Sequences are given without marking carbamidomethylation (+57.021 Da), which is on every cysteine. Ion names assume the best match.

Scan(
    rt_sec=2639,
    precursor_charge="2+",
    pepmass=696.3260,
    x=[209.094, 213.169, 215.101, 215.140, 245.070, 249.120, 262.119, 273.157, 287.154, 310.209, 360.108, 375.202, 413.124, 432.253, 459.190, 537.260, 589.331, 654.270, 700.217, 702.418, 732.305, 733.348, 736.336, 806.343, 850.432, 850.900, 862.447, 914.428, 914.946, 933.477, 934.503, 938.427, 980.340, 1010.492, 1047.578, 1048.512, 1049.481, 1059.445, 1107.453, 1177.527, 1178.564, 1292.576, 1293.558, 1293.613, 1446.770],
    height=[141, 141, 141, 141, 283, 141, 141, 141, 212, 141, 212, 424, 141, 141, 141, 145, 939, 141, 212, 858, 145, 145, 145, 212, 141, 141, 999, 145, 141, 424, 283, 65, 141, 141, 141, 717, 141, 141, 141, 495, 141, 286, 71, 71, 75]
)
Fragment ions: 375.202 -> y3, 589.331 -> y5, 702.418 -> y6, 862.447 -> y7, 933.477 -> y8, 1048.512 -> y9, 1292.576 -> y11, 215.101 -> b2, 215.140 -> internal LT
Proposed sequence: VDEDACLTLAER
Reliability: 99%
Close rivals: nothing close
Elemental formula: C56H94N16O23S
Calculated monoisotopic mass: 1390.6398 Da
Precursor error: -1.7 ppm
Backbone bonds with an ion: 8 of 11
Source protein: CD59 glycoprotein (CD59, Q64HX7)
Residues: 42-53
Protein's organism: Oncorhynchus mykiss

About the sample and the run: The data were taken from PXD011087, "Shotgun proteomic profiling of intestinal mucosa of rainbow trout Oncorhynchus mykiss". The sample comes from Oncorhynchus mykiss. The digesting enzyme was trypsin. Data were collected on TripleTOF 5600.